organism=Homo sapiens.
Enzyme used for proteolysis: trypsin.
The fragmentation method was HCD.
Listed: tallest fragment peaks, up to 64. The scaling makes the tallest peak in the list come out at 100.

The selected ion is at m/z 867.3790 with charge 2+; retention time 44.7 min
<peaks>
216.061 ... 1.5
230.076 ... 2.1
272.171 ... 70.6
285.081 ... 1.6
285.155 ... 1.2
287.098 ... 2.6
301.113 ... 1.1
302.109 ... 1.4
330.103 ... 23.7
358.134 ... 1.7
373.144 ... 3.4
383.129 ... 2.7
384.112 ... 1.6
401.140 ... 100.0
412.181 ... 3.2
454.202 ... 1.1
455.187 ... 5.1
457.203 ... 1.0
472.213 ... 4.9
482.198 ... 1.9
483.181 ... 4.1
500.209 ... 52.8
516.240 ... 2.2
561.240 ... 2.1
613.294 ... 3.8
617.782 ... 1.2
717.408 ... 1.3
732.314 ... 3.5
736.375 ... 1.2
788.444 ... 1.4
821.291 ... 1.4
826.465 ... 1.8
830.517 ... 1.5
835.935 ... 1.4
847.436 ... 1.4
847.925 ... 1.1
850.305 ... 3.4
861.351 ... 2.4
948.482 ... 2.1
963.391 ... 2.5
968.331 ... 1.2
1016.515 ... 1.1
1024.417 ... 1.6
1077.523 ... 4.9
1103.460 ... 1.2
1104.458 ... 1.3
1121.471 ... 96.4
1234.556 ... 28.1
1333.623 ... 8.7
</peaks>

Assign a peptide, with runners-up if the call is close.
(carb)-GDNAVIPYETDEDPR
Estimated confidence: confident

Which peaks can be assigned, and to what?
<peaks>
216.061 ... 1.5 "b2+"
230.076 ... 2.1 "int(DN)"
272.171 ... 70.6 "y2+"
285.081 ... 1.6 "n/a"
285.155 ... 1.2 "int(NAV)"
287.098 ... 2.6 "n/a"
301.113 ... 1.1 "int(DNA)"
302.109 ... 1.4 "a3+"
330.103 ... 23.7 "b3+"
358.134 ... 1.7 "n/a"
373.144 ... 3.4 "a4+"
383.129 ... 2.7 "b4-H2O+"
384.112 ... 1.6 "b4-NH3+"
401.140 ... 100.0 "b4+"
412.181 ... 3.2 "n/a"
454.202 ... 1.1 "n/a"
455.187 ... 5.1 "n/a"
457.203 ... 1.0 "n/a"
472.213 ... 4.9 "a5+"
482.198 ... 1.9 "b5-H2O+"
483.181 ... 4.1 "b5-NH3+"
500.209 ... 52.8 "b5+"
516.240 ... 2.2 "y4+"
561.240 ... 2.1 "y9++"
613.294 ... 3.8 "b6+"
617.782 ... 1.2 "y10++"
717.408 ... 1.3 "n/a"
732.314 ... 3.5 "y6+"
736.375 ... 1.2 "n/a"
788.444 ... 1.4 "n/a"
821.291 ... 1.4 "n/a"
826.465 ... 1.8 "n/a"
830.517 ... 1.5 "n/a"
835.935 ... 1.4 "n/a"
847.436 ... 1.4 "n/a"
847.925 ... 1.1 "n/a"
850.305 ... 3.4 "n/a"
861.351 ... 2.4 "y7+"
948.482 ... 2.1 "n/a"
963.391 ... 2.5 "n/a"
968.331 ... 1.2 "n/a"
1016.515 ... 1.1 "n/a"
1024.417 ... 1.6 "y8+"
1077.523 ... 4.9 "n/a"
1103.460 ... 1.2 "y9-H2O+"
1104.458 ... 1.3 "y9-H2O+ M+1"
1121.471 ... 96.4 "y9+"
1234.556 ... 28.1 "y10+"
1333.623 ... 8.7 "y11+"
</peaks>

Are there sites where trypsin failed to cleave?
No.

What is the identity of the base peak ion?
m/z 401.140 is b4+: the first 4 residues (GDNA), charge 1+.